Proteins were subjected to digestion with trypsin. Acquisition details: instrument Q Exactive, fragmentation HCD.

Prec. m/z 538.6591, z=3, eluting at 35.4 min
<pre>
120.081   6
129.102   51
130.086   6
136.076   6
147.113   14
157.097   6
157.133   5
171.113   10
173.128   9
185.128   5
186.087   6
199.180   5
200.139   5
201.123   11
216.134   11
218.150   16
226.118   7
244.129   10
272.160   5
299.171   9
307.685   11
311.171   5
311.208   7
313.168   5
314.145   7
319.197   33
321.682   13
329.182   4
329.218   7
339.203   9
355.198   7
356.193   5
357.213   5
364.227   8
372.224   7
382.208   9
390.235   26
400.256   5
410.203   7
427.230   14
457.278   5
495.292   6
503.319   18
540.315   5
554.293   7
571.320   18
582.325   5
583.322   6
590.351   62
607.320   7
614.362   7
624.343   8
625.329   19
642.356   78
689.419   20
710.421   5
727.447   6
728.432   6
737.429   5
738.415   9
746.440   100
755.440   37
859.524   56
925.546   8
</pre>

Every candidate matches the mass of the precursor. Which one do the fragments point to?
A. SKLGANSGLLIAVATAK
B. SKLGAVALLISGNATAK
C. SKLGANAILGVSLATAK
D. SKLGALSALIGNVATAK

SKLGANAILGVSLATAK, choice C. Match counts for b and y ions: 8 for A, 7 for B, 17 for C and 8 for D.

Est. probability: 0.99
Identified fragments:
y(1) 147.11
y(2) 218.15
y(3) 319.20
y(4) 390.24
y(5) 503.32
y(6) 590.35
y(7) 689.42
y(8) 746.44
y(9) 859.52
b(2) 216.13
b(3) 329.22
b(5) 457.28
b(6) 571.32
b(7) 642.36
b(7)(2+) 321.68
b(8) 755.44
b(10) 925.55
y(1)-H2O 129.10
y(1)-NH3 130.09
y(2)-H2O 200.14
y(2)-NH3 201.12
y(4)-H2O 372.22
y(8)-H2O 728.43
b(3)-H2O 311.21
b(6)-NH3 554.29
b(7)-H2O 624.34
b(7)-NH3 625.33
b(7)-NH3(2+) 313.17
b(8)-H2O 737.43
b(8)-NH3 738.42
a(7) 614.36
a(8) 727.45
int GV 157.10
int AI-CO 157.13
int LG 171.11
int AI 185.13
int AN 186.09
int GVS-H2O 226.12
int GVS 244.13
int SLA 272.16
int NAI 299.17
int GANA 314.15
int LGAN 356.19
int LGVS 357.21